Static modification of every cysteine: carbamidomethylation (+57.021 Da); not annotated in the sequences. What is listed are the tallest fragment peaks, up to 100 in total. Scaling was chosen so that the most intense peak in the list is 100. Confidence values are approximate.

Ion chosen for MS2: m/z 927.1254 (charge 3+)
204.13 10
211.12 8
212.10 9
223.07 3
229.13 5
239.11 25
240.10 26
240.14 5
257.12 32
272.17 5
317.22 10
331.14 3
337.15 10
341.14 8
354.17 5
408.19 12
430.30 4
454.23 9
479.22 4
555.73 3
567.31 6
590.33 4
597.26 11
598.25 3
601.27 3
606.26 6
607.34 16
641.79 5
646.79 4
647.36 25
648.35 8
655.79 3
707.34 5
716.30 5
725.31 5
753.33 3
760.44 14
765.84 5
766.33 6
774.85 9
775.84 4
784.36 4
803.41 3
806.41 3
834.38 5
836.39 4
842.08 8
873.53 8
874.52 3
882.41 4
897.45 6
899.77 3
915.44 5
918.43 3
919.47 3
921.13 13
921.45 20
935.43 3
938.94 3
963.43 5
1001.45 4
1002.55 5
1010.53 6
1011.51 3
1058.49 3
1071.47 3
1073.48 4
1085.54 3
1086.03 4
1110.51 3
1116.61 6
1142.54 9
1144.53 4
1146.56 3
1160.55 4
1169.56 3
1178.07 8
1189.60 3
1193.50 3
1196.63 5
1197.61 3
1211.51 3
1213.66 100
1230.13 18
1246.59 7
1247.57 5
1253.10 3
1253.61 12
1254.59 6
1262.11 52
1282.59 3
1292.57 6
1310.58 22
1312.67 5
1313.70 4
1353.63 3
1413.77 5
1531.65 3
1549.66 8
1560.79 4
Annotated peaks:
- y2, 204.13
- y3, 317.22
- y4, 430.30
- y5, 590.33
- y6, 647.36
- y7, 760.44
- y8, 873.53
- y9, 1002.55
- y10, 1116.61
- y11, 1213.66
- y11^2, 607.34
- y13, 1413.77
- y14, 1560.79
- y19^2, 1085.54
- y20^2, 1142.54
- y21^2, 1178.07
- y23^2, 1262.11
- b2, 257.12
- b3, 354.17
- y11-NH3, 1196.63
- y12-NH3^2, 648.35
- y21-NH3^2, 1169.56
- y23-CH4SO^2, 1230.13
- y23-H2O^2, 1253.10
- y23-NH3^2, 1253.61
- b2-H2O, 239.11
- b2-NH3, 240.10
- b3-NH3, 337.15
- b4-NH3, 408.19
- b5-NH3, 479.22
- b8-H2O, 834.38
- b9-H2O, 935.43
- b10-NH3, 1073.48
- b11-H2O^2, 601.27
- b13-H2O^2, 725.31
- b14-NH3, 1549.66
- b14-H2O^2, 774.85
- b18-H2O^2, 1001.45
- b19-NH3^2, 1058.49
- a2, 229.13
- prec-H2O^3, 921.13
- prec-NH3^3, 921.45
- int. PN, 212.10
- int. PNE, 341.14
- int. PNEL, 454.23
- int. PNELI, 567.31
Assignment: QQPAANNQTHEM(+15.99)TVPNELIGCIIGK
Estimated confidence: 99%
Calculated mass: 2778.3429 Da; Explained intensity: 69%; Bond coverage: 17 of 24; Neutral mass: 2778.354 Da

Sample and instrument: The origin of the sample is Nasonia vitripennis. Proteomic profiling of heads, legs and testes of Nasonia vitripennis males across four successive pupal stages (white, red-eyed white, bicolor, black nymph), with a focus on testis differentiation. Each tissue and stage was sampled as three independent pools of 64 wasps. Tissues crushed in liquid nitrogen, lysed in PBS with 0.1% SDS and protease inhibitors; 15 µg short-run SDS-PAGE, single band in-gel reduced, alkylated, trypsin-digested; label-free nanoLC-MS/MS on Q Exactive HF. Digestion: trypsin. These spectra were measured on Q Exactive HF.